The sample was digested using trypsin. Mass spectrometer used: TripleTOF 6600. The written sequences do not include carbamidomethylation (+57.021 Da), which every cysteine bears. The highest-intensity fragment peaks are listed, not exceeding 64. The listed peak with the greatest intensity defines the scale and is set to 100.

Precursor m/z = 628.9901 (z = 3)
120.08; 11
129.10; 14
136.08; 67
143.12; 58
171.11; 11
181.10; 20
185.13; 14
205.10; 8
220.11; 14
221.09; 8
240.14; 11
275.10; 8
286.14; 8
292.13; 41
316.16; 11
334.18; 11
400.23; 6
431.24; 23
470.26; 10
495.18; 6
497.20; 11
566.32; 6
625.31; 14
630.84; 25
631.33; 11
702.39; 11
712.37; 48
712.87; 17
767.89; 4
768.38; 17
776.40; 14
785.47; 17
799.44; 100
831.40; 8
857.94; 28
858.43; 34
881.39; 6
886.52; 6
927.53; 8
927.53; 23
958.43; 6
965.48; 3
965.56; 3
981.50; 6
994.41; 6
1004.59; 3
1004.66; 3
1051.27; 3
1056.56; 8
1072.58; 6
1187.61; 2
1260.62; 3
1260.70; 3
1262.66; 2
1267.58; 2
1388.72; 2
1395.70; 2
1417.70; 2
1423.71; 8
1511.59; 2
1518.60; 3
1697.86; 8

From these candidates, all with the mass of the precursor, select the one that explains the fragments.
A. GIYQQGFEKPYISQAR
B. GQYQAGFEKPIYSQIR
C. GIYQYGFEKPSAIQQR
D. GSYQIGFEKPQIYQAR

Select C (GIYQYGFEKPSAIQQR). Ion types: b and y; matched: 7 for A, 2 for B, 15 for C and 0 for D.

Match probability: 0.99
Fragment assignments:
ion	m/z
imm(F)	120.08
imm(Y)	136.08
a2	143.12
b2	171.11
internal AI	185.13
internal GF	205.10
internal YQ	292.13
b3-H2O	316.16
b3	334.18
y7++	400.23
y3	431.24
internal YGFE	497.20
b5	625.31
y11++	630.84
y6	702.39
y12++	712.37
y13-NH3++	767.89
y13++	776.40
y7	799.44
y14++	857.94
y8	927.53
b8	958.43
y9	1056.56
y12	1423.71
y14-NH3	1697.86